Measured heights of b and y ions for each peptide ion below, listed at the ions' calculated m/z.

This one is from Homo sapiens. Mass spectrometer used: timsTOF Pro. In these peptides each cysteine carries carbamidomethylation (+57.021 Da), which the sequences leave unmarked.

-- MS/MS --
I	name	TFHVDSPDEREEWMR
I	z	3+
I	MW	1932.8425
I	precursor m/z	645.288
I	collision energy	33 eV
  386.182 = 739 <b3>
  453.716 = 755 <y6 2+>
  485.251 = 837 <b4>
  518.237 = 763 <y7 2+>
  600.278 = 609 <b5>
  621.281 = 536 <y4>
  667.793 = 552 <y10 2+>
  687.310 = 341 <b6>
  725.307 = 707 <y11 2+>
  774.841 = 788 <y12 2+>
  843.370 = 999 <y13 2+>

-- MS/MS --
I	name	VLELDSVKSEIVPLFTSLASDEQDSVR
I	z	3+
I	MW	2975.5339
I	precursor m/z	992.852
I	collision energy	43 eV
  476.246 = 762 <y4>
  550.795 = 821 <b10 2+>
  560.267 = 576 <y10 2+>
  570.313 = 559 <b5>
  604.305 = 415 <y5>
  654.307 = 576 <y12 2+>
  656.872 = 779 <b12 2+>
  657.345 = 770 <b6>
  705.398 = 999 <b13 2+>
  733.348 = 474 <y6>
  756.414 = 93 <b7>
  761.940 = 745 <b14 2+>
  832.910 = 779 <y15 2+>
  835.474 = 567 <b15 2+>
  848.374 = 423 <y7>
  885.998 = 660 <b16 2+>
  935.406 = 719 <y8>
  971.541 = 754 <b9>
  1006.444 = 745 <y9>
  1119.528 = 440 <y10>
  1206.560 = 449 <y11>
  1213.667 = 466 <b11>
  1307.607 = 203 <y12>
  1312.736 = 559 <b12>
  1669.941 = 643 <b15>

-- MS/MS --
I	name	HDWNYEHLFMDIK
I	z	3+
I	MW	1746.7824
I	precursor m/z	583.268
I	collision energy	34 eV
  253.093 = 528 <b2>
  491.694 = 623 <b7 2+>
  506.264 = 404 <y4>
  548.236 = 999 <b8 2+>
  553.215 = 522 <b4>
  653.333 = 589 <y5>
  716.279 = 225 <b5>
  744.804 = 51 <b11 2+>
  766.417 = 258 <y6>
  805.869 = 51 <y12 2+>
  845.321 = 331 <b6>
  903.476 = 191 <y7>
  982.380 = 421 <b7>
  1032.518 = 483 <y8>
  1095.464 = 236 <b8>
  1195.582 = 326 <y9>
  1309.625 = 421 <y10>

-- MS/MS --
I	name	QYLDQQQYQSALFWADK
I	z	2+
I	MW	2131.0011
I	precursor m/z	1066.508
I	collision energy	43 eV
  292.129 = 683 <b2>
  333.177 = 999 <y3>
  405.213 = 367 <b3>
  519.256 = 226 <y4>
  520.240 = 586 <b4>
  648.299 = 58 <b5>
  666.325 = 477 <y5>
  779.409 = 232 <y6>
  850.446 = 168 <y7>
  937.478 = 432 <y8>
  1065.536 = 206 <y9>
  1067.479 = 619 <b8>
  1228.600 = 277 <y10>
  1282.570 = 406 <b10>
  1484.717 = 354 <y12>

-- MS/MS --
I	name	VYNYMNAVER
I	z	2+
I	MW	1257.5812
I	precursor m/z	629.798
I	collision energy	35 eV
  263.139 = 493 <b2>
  474.267 = 487 <y4>
  540.245 = 568 <b4>
  588.310 = 999 <y5>
  719.350 = 381 <y6>
  882.414 = 531 <y7>
  996.457 = 393 <y8>
  1159.520 = 281 <y9>